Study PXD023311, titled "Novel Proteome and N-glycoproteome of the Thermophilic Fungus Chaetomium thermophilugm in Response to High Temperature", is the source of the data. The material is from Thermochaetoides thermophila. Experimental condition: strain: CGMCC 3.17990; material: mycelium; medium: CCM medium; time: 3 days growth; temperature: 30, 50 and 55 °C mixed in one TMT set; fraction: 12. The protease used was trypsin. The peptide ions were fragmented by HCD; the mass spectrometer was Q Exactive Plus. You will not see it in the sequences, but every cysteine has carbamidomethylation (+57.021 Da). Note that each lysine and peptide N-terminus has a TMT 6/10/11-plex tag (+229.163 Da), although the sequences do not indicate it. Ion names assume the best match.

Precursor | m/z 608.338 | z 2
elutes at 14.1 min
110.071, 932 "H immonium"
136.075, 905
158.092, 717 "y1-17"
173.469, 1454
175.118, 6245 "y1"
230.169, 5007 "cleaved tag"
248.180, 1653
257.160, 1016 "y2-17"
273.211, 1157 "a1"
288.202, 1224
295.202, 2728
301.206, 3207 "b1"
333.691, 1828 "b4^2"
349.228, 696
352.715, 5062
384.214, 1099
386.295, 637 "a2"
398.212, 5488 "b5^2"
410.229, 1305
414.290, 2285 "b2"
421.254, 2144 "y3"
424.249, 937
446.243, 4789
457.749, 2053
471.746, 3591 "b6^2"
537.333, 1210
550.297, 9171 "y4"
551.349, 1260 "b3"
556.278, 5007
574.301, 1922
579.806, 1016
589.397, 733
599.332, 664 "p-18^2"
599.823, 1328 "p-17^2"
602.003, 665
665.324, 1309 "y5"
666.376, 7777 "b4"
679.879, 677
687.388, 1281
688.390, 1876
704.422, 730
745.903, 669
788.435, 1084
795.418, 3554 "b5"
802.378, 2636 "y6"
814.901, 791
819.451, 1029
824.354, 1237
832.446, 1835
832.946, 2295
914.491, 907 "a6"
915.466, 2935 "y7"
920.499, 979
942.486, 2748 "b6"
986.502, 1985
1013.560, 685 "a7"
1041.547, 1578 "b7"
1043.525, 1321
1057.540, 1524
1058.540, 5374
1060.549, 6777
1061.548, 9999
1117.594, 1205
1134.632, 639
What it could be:
  ALHDEFVR (prob. 99%)
Calculated mass: 1214.6611 Da; Share of listed intensity explained: 48%; Cleavages seen: 7 of 7; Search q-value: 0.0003; Protein's organism: Chaetomium thermophilum